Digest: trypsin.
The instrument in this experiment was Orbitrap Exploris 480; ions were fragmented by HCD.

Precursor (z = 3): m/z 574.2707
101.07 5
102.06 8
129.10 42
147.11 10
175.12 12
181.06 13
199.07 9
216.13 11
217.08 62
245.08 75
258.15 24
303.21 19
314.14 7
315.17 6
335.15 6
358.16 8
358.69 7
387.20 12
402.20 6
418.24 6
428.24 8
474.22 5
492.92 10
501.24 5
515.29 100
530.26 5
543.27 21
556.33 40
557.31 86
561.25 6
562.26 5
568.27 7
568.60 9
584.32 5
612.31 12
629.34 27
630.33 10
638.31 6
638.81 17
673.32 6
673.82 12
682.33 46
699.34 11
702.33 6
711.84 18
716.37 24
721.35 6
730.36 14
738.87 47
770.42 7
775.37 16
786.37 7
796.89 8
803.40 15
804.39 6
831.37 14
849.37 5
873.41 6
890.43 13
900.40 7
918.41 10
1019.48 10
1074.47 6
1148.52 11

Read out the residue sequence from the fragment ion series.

The 3+ precursor ion, m/z 574.2707, has neutral mass 1719.790 Da.

Take water plus a proton (19.018) as the start and read the y series from the C-terminus:
y1 147.11: +128.09 = K
y2 303.21: +156.10 = R
y3 418.24: +115.03 = D
y4 515.29: +97.05 = P
y5 629.34: +114.05 = N
y6 716.37: +87.03 = S
y7 803.40: +87.03 = S
y8 890.43: +87.03 = S
y9 1019.48: +129.05 = E
y10 1148.52: +129.04 = E
Last y -> MH+ (whole peptide): 572.28 = an unassigned stretch

b series, read from the N-terminus, beginning at a proton (1.007):
b2 245.08: +244.07 = a gap that may be D + E, or M(+15.99) + P (this step gives no order)
b3 358.16: +113.08 = L/I
b(n) 702.33: +344.17 = an unassigned stretch
b(n) 831.37: +129.04 = E
b(n) 918.41: +87.04 = S

Joining the ladders at b 358.16 and y 1148.52: 215.12 = a gap that may be K + S (this step gives no order)

What the steps support is (244.07 Da)L(215.12 Da)EESSSNPDRK; they leave the rest open. L is written for L/I.

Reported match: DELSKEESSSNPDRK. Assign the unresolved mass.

DE weighs 244.070, for the gap of 244.07.
SK weighs 215.127, for the gap of 215.12.
Peptide mass: 1719.791 Da (calculated).

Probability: 0.99
Peaks accounted for:
m/z 102.06: imm. E
m/z 129.10: y1-H2O
m/z 147.11: y1
m/z 216.13: internal-SK
m/z 217.08: a2
m/z 245.08: b2
m/z 258.15: y4 2+
m/z 303.21: y2
m/z 315.17: y5 2+
m/z 358.16: b3
m/z 358.69: y6 2+
m/z 402.20: y7 2+
m/z 418.24: y3
m/z 474.22: internal-SKEE
m/z 492.92: y13 3+
m/z 501.24: y9-H2O 2+
m/z 515.29: y4
m/z 568.27: precursor-H2O 3+
m/z 568.60: precursor-NH3 3+
m/z 612.31: y5-NH3
m/z 629.34: y5
m/z 638.81: y11 2+
m/z 673.32: y12-H2O 2+
m/z 673.82: y12-NH3 2+
m/z 682.33: y12 2+
m/z 699.34: y6-NH3
m/z 702.33: b6
m/z 716.37: y6
m/z 730.36: y13-NH3 2+
m/z 738.87: y13 2+
m/z 786.37: y7-NH3
m/z 803.40: y7
m/z 831.37: b7
m/z 873.41: y8-NH3
m/z 890.43: y8
m/z 900.40: b8-H2O
m/z 918.41: b8
m/z 1019.48: y9
m/z 1074.47: b10-H2O
m/z 1148.52: y10